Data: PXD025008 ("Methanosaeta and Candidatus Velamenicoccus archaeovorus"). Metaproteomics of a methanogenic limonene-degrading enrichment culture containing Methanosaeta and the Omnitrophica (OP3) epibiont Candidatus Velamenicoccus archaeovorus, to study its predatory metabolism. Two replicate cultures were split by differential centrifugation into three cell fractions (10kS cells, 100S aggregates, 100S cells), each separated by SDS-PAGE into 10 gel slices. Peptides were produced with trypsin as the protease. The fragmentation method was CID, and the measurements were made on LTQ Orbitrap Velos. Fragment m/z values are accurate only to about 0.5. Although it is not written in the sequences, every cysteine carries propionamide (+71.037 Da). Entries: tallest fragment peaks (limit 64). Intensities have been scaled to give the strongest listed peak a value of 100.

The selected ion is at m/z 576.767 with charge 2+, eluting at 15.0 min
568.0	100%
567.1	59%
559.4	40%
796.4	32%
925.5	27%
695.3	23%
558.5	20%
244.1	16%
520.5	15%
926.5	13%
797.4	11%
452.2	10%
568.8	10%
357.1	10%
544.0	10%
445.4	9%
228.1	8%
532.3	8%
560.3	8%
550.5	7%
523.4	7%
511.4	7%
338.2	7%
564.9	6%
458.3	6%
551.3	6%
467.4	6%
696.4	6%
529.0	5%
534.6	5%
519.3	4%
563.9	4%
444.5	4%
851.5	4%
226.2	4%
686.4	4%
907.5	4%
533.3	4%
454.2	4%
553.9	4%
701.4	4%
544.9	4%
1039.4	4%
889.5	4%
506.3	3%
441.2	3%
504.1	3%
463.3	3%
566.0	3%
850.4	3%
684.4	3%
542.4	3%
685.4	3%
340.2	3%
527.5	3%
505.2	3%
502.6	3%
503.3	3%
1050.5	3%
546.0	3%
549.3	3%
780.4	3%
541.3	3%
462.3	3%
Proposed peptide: LNETQDNYR
Est. probability: 0.99
Formula: C47H73N15O19
Theoretical neutral mass: 1151.5207 Da
Matched intensity: 56%
Precursor neutral mass: 1151.519 Da
Fragment annotation:
b2 228.1
y2 338.2
b3-NH3 340.2
b3 357.1
b4-NH3 441.2
y3 452.2
b4 458.3
y8++ 520.5
y4-H2O 549.3
y4 567.1
p-H2O++ 568.0
b6-NH3 684.4
y5 695.3
y5 M+1 696.4
b6 701.4
y6 796.4
y7-H2O 907.5
y7 925.5
y7 M+1 926.5
y8 1039.4